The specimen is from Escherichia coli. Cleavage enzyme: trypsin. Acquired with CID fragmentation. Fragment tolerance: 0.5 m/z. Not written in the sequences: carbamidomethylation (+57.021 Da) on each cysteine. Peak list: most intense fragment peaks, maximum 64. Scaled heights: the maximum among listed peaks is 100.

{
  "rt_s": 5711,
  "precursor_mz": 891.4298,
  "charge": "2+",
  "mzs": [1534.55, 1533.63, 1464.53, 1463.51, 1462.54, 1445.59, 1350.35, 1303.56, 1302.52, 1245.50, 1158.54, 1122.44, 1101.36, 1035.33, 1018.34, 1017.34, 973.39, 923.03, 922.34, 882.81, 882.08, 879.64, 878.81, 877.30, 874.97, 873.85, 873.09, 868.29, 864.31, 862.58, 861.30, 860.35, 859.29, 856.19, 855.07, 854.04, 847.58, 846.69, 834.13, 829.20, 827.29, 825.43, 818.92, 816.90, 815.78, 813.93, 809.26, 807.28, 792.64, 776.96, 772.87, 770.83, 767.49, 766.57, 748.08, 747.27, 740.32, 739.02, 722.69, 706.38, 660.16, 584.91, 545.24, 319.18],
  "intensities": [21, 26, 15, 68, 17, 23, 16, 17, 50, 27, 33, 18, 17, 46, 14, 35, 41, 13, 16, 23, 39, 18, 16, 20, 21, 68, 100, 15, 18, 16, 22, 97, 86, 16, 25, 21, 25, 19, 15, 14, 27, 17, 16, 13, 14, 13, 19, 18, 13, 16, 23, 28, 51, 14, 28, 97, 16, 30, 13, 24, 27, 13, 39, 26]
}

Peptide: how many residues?
A total of 17 residues.

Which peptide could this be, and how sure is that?
TM[+15.9949]ACGSGQLLSDLLSGR, 0.99

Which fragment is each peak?
319.18 -> y3; 545.24 -> y5; 660.16 -> y6; 747.27 -> y7; 748.08 -> y7 iso1; 767.49 -> y15++; 809.26 -> b8; 860.35 -> y8; 861.30 -> y8 iso1; 882.08 -> p-H2O++; 922.34 -> b9; 973.39 -> y9; 1017.34 -> b10-H2O; 1035.33 -> b10; 1101.36 -> y10; 1122.44 -> b11; 1158.54 -> y11; 1245.50 -> y12; 1302.52 -> y13; 1303.56 -> y13 iso1; 1350.35 -> b13; 1445.59 -> b14-H2O or y14-NH3; 1462.54 -> y14; 1463.51 -> b14; 1464.53 -> b14 iso1; 1533.63 -> y15; 1534.55 -> y15 iso1

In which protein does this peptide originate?
D-amino acid dehydrogenase (dadA, P0A6J7), residues 385 to 401.

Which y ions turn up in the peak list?
y3, y5, y6, y7, y8, y9, y10, y11, y12, y13, y14 and y15.